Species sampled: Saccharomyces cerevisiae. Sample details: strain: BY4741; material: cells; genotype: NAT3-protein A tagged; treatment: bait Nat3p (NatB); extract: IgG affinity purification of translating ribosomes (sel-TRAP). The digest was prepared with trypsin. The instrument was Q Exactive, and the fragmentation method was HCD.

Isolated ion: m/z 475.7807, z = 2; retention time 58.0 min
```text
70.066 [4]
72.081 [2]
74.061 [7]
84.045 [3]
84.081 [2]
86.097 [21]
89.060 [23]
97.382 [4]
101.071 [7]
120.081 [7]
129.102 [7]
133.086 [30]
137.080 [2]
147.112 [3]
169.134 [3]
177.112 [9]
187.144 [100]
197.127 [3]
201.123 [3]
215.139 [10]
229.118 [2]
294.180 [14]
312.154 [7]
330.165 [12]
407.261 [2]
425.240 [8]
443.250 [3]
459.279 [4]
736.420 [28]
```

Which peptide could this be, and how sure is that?
1) TIDITLFK: confident, 99%

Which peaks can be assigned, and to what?
a1: 74.061
immonium K-NH3: 84.081
immonium L/I: 86.097
immonium F: 120.081
y1-H2O: 129.102
y1: 147.112
a2: 187.144
b2-H2O: 197.127
internal ID-CO: 201.123
b2: 215.139
internal ID: 229.118
y2: 294.180
b3-H2O: 312.154
b3: 330.165
y3: 407.261
b4-H2O: 425.240
b4: 443.250
y6: 736.420

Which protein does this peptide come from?
Vacuolar protein sorting-associated protein 3 (VPS3, P23643), residues 623 to 630.

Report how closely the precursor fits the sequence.
Calculated m/z: 475.7815; error: -1.7 ppm.

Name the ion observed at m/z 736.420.
Peak at m/z 736.420, assigned y6: the last 6 residues (DITLFK), charge 1+.